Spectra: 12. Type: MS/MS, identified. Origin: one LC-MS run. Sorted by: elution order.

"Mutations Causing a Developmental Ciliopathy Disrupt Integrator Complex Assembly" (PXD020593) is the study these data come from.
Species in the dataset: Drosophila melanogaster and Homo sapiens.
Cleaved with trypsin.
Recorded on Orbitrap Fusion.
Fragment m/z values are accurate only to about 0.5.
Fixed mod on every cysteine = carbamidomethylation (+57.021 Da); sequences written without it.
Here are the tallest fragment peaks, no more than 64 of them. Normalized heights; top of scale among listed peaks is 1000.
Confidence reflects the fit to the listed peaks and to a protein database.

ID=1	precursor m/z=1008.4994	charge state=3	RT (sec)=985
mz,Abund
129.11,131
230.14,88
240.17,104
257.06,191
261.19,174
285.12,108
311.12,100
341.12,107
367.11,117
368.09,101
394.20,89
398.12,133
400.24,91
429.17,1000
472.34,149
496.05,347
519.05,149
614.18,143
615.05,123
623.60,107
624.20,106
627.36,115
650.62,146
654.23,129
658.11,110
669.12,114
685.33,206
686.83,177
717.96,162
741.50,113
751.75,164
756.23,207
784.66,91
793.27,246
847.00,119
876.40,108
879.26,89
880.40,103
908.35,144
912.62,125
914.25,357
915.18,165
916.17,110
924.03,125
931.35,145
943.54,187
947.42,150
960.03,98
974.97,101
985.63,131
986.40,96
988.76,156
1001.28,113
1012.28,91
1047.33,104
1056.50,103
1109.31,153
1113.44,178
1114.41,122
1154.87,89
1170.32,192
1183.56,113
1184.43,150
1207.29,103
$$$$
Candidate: SQSLSALQQQQQQQQQAGAAGTAAGQPANK
Confidence: 90%
Could also be: n/a
Ion assignments: 261.19 = y2, 429.17 = y4, 614.18 = y6, 685.33 = y7, 756.23 = y8, 914.25 = y10, 1056.50 = y12, 1113.44 = y13, 1184.43 = y14, 784.66 = y17 2+, 943.54 = b9, 1170.32 = b23 2+, 398.12 = b4-H2O, 915.18 = y10 isotope, 1114.41 = y13 isotope

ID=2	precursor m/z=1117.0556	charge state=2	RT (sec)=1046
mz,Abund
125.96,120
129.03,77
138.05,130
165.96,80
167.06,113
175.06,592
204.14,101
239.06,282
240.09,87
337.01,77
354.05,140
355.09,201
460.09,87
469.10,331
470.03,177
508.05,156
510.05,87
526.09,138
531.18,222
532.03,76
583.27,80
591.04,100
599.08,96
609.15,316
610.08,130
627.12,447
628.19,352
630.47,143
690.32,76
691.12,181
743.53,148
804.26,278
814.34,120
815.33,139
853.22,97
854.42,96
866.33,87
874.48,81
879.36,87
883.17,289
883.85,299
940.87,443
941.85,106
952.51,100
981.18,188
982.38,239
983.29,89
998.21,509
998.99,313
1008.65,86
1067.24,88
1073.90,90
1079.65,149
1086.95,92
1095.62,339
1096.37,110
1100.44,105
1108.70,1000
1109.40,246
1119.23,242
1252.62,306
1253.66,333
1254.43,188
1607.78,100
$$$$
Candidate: THDDGTPEKPFGHALVAGIDR
Confidence: 99%
Could also be: n/a
Ion assignments: 175.06 = y1, 460.09 = y4, 531.18 = y5, 630.47 = y6, 743.53 = y7, 814.34 = y8, 1008.65 = y10, 1252.62 = y12, 691.12 = y13 2+, 883.17 = y17 2+, 940.87 = y18 2+, 998.21 = y19 2+, 239.06 = b2, 354.05 = b3, 469.10 = b4, 526.09 = b5, 627.12 = b6, 853.22 = b8, 337.01 = b3-NH3, 508.05 = b5-H2O, 609.15 = b6-H2O, 532.03 = y5 isotope, 610.08 = b6-H2O isotope

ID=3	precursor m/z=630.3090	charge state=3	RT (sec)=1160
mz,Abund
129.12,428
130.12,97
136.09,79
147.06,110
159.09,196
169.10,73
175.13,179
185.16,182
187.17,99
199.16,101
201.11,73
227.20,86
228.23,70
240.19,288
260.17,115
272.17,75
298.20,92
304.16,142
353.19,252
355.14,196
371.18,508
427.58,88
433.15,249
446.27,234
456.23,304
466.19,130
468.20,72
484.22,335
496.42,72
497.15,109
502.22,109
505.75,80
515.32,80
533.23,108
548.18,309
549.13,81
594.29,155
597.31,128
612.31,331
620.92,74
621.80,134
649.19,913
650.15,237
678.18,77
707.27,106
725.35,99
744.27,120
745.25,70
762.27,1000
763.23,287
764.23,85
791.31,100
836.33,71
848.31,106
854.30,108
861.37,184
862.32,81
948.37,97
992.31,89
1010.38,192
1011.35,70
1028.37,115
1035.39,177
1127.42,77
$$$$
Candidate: EKPAADLESSVLTDEER
Confidence: 99%
Could also be: n/a
Ion assignments: 175.13 = y1, 304.16 = y2, 433.15 = y3, 548.18 = y4, 649.19 = y5, 762.27 = y6, 861.37 = y7, 948.37 = y8, 1035.39 = y9, 355.14 = b3, 497.15 = b5, 612.31 = b6, 725.35 = b7, 854.30 = b8, 427.58 = b8 2+, 1028.37 = b10, 1127.42 = b11, 620.92 = b12 2+, 744.27 = y6-H2O, 594.29 = b6-H2O, 707.27 = b7-H2O, 836.33 = b8-H2O, 1010.38 = b10-H2O, 505.75 = b10-H2O 2+, 549.13 = y4 isotope, 650.15 = y5 isotope, 763.23 = y6 isotope, 862.32 = y7 isotope, 1011.35 = b10-H2O isotope

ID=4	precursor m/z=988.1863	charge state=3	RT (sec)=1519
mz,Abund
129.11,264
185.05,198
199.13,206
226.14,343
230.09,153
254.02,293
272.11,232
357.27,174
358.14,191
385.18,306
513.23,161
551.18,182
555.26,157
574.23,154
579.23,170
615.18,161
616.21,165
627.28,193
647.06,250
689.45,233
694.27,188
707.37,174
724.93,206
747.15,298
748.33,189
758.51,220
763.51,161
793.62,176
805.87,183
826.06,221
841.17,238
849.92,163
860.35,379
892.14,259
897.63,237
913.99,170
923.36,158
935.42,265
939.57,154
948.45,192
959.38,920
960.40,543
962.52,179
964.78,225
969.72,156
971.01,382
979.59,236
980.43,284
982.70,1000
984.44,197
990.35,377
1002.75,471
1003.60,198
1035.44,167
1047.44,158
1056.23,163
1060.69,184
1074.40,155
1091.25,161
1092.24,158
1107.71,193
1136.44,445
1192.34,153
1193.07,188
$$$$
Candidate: GTLIGHNGWVTQIATNPKDPDTIISASR
Confidence: 90%
Could also be: n/a
Ion assignments: 747.15 = y7, 959.38 = y9, 1074.40 = y10, 707.37 = y13 2+, 793.62 = y15 2+, 849.92 = y16 2+, 913.99 = y17 2+, 964.78 = y18 2+, 860.35 = y24 3+, 272.11 = b3, 385.18 = b4, 579.23 = b6, 1035.44 = b10, 1136.44 = b11, 689.45 = b13 2+, 724.93 = b14 2+, 1002.75 = b19 2+, 254.02 = b3-H2O, 960.40 = y9 isotope

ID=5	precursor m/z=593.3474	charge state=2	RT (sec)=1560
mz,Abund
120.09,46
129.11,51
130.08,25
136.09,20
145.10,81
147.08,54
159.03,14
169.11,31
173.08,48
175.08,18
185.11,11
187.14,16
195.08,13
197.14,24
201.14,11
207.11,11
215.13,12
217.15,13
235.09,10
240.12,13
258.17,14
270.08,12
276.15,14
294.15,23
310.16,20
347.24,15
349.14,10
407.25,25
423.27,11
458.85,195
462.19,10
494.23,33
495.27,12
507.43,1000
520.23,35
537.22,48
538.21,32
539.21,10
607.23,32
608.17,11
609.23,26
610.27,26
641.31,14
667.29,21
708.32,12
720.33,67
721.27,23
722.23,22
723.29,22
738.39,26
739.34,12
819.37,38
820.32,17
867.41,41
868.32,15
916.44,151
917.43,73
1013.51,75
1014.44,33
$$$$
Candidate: TAPPVLIFAEK
Confidence: 99%
Could also be: n/a
Ion assignments: 147.08 = y1, 494.23 = y4, 607.23 = y5, 720.33 = y6, 819.37 = y7, 916.44 = y8, 458.85 = y8 2+, 1013.51 = y9, 507.43 = y9 2+, 173.08 = b2, 129.11 = y1-H2O, 145.10 = a2, 120.09 = immonium F, 495.27 = y4 isotope, 608.17 = y5 isotope, 721.27 = y6 isotope, 820.32 = y7 isotope, 917.43 = y8 isotope, 1014.44 = y9 isotope

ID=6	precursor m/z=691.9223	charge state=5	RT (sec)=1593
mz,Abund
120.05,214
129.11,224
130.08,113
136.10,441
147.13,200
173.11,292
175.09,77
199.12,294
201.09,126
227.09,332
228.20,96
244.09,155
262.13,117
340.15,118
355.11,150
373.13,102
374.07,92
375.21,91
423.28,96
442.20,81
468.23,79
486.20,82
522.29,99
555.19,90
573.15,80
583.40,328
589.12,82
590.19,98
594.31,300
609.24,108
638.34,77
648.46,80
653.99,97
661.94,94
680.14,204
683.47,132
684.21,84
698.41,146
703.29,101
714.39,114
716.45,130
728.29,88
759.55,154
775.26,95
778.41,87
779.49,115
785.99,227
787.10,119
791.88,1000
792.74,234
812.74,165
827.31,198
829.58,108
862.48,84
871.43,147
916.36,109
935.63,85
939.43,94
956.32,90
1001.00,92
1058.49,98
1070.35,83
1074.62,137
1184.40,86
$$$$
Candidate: NEELSFYSLPEFEEWKNDTANHHTYNIK
Confidence: 99%
Could also be: n/a
Ion assignments: 147.13 = y1, 638.34 = y5, 775.26 = y6, 714.39 = y12 2+, 778.41 = y13 2+, 871.43 = y14 2+, 716.45 = y17 3+, 759.55 = y18 3+, 791.88 = y19 3+, 829.58 = y20 3+, 244.09 = b2, 373.13 = b3, 486.20 = b4, 573.15 = b5, 129.11 = y1-H2O, 648.46 = y11-H2O 2+, 227.09 = b2-NH3, 355.11 = b3-H2O, 468.23 = b4-H2O, 555.19 = b5-H2O, 703.29 = b6-NH3, 120.05 = immonium F, 136.10 = immonium Y

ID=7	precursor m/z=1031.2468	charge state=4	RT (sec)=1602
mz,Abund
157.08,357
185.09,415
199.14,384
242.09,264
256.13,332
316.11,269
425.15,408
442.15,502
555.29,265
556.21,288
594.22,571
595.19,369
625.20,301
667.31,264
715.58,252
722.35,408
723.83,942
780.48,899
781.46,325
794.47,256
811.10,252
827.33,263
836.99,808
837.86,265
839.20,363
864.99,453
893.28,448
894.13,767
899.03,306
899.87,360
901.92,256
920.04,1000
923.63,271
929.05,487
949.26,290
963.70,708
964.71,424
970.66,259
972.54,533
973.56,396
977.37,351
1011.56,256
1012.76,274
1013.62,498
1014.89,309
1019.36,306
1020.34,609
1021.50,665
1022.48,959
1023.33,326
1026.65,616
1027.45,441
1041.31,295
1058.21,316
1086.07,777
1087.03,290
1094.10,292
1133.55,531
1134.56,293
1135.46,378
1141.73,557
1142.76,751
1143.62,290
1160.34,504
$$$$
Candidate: LILGTHTSDEQNHLLIASVQLPSEDAQFDGSHYDNEK
Confidence: 90%
Could also be: n/a
Ion assignments: 949.26 = y8, 1133.55 = y20 2+, 1019.36 = y27 3+, 723.83 = b13 2+, 780.48 = b14 2+, 836.99 = b15 2+, 972.54 = b18 2+, 1022.48 = b19 2+, 1086.07 = b20 2+, 1142.76 = b21 2+, 794.47 = b22 3+, 1020.34 = b28 3+, 199.14 = a2

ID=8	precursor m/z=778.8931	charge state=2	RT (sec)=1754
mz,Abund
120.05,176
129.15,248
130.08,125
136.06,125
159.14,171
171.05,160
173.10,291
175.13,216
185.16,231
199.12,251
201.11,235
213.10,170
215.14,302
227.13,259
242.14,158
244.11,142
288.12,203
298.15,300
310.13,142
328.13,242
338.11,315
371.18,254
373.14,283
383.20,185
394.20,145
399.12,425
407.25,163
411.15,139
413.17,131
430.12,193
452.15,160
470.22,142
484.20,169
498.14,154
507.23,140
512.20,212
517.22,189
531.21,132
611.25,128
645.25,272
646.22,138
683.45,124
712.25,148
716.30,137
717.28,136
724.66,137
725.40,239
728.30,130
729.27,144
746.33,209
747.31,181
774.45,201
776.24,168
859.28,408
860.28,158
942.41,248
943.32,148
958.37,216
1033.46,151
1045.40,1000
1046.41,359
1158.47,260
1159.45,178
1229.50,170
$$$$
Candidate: TPEAISVFTLYCR
Confidence: 99%
Could also be: n/a
Ion assignments: 175.13 = y1, 498.14 = y3, 611.25 = y4, 712.25 = y5, 859.28 = y6, 430.12 = y6 2+, 958.37 = y7, 1045.40 = y8, 1158.47 = y9, 1229.50 = y10, 728.30 = y12 2+, 199.12 = b2, 328.13 = b3, 399.12 = b4, 512.20 = b5, 310.13 = b3-H2O, 171.05 = a2, 371.18 = a4, 484.20 = a5, 120.05 = immonium F, 136.06 = immonium Y, 860.28 = y6 isotope, 1046.41 = y8 isotope, 1159.45 = y9 isotope

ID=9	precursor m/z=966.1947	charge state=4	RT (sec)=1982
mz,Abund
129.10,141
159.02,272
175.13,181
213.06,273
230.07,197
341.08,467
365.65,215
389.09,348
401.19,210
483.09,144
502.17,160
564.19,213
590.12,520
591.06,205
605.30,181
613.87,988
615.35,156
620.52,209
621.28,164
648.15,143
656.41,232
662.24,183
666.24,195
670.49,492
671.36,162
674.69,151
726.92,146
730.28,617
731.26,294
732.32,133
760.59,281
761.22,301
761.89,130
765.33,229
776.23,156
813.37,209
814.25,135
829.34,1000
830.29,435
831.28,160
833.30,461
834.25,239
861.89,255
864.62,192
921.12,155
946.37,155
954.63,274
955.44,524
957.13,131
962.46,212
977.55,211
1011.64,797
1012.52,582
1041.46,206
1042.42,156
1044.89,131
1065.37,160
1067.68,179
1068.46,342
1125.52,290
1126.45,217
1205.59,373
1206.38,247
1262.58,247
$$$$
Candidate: IM(ox)RPTDVPDQGLLCDLLWSDPDKDTMGWGENDR
Confidence: 99%
Could also be: n/a
Ion assignments: 175.13 = y1, 590.12 = y5, 776.23 = y6, 833.30 = y7, 1065.37 = y9, 861.89 = y15 2+, 1011.64 = y17 2+, 674.69 = y17 3+, 1068.46 = y18 2+, 1125.52 = y19 2+, 1205.59 = y20 2+, 1044.89 = y27 3+, 615.35 = b5, 730.28 = b6, 365.65 = b6 2+, 829.34 = b7, 1041.46 = b9, 613.87 = b11 2+, 670.49 = b12 2+, 726.92 = b13 2+, 864.62 = b15 2+, 921.12 = b16 2+, 977.55 = b17 2+, 389.09 = a3, 159.02 = immonium W, 591.06 = y5 isotope, 731.26 = b6 isotope, 830.29 = b7 isotope, 834.25 = y7 isotope, 1042.42 = b9 isotope

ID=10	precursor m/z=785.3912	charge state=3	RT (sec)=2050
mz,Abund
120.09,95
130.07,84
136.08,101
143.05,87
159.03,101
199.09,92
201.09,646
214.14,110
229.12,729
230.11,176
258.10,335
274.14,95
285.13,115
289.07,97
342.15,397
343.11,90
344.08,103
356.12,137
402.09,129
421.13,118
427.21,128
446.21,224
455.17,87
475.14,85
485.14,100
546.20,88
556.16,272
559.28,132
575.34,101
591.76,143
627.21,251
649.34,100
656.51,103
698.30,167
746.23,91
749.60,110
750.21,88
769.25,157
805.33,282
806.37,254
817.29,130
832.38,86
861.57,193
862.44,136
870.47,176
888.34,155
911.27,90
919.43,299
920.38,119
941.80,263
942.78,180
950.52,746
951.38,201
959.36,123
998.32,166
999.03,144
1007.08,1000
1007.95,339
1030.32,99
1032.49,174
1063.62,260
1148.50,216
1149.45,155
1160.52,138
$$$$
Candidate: AAAAAAAEAAAAAEAAAAAAAEAAAEQK
Confidence: 99%
Could also be: n/a
Ion assignments: 475.14 = y4, 546.20 = y5, 746.23 = y7, 817.29 = y8, 888.34 = y9, 959.36 = y10, 1030.32 = y11, 143.05 = b2, 214.14 = b3, 285.13 = b4, 356.12 = b5, 427.21 = b6, 911.27 = b12, 556.16 = b14 2+, 591.76 = b15 2+, 258.10 = y2-NH3, 627.21 = b8 or b16 2+, 698.30 = b9 or b18 2+, 769.25 = b10 or b20 2+

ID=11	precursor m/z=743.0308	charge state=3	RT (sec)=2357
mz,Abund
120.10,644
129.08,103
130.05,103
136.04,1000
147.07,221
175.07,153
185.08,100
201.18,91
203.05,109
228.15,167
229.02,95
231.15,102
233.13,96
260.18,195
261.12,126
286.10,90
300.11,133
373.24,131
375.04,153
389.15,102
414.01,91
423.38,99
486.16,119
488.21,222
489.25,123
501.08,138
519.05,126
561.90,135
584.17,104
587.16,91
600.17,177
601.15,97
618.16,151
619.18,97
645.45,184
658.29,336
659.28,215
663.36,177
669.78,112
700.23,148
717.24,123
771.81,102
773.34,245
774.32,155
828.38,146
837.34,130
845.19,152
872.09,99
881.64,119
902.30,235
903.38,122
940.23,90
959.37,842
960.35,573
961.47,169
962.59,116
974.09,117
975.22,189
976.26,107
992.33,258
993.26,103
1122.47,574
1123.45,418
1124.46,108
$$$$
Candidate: DSDNSVVQFLYGEDGLDILK
Confidence: 99%
Could also be: n/a
Ion assignments: 147.07 = y1, 260.18 = y2, 373.24 = y3, 488.21 = y4, 658.29 = y6, 773.34 = y7, 902.30 = y8, 959.37 = y9, 1122.47 = y10, 561.90 = y10 2+, 203.05 = b2, 519.05 = b5, 618.16 = b6, 717.24 = b7, 845.19 = b8, 992.33 = b9, 663.36 = b12 2+, 414.01 = b4-H2O, 501.08 = b5-H2O, 600.17 = b6-H2O, 700.23 = b7-NH3, 175.07 = a2, 120.10 = immonium F, 136.04 = immonium Y, 774.32 = y7 isotope, 903.38 = y8 isotope, 960.35 = y9 isotope, 993.26 = b9 isotope, 1123.45 = y10 isotope

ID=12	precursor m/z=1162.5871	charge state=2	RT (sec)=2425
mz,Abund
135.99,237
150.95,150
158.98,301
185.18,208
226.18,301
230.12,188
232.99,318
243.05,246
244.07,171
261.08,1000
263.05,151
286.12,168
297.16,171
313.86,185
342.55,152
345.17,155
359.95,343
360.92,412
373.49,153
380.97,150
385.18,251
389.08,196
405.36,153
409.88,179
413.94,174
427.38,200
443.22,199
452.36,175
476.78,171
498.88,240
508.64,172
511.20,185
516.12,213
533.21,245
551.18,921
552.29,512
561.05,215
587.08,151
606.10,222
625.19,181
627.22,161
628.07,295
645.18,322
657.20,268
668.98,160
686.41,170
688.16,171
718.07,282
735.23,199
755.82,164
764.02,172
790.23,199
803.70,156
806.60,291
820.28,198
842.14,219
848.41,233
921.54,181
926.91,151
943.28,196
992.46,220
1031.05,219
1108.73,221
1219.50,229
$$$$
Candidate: TQDSEINGFIEELIALPSGYK
Confidence: 90%
Could also be: n/a
Ion assignments: 551.18 = y5, 735.23 = y7, 848.41 = y8, 1219.50 = y11, 230.12 = b2, 345.17 = b3, 561.05 = b5, 992.46 = b9, 657.20 = b6-NH3, 533.21 = a5 or y5-H2O, 135.99 = immonium Y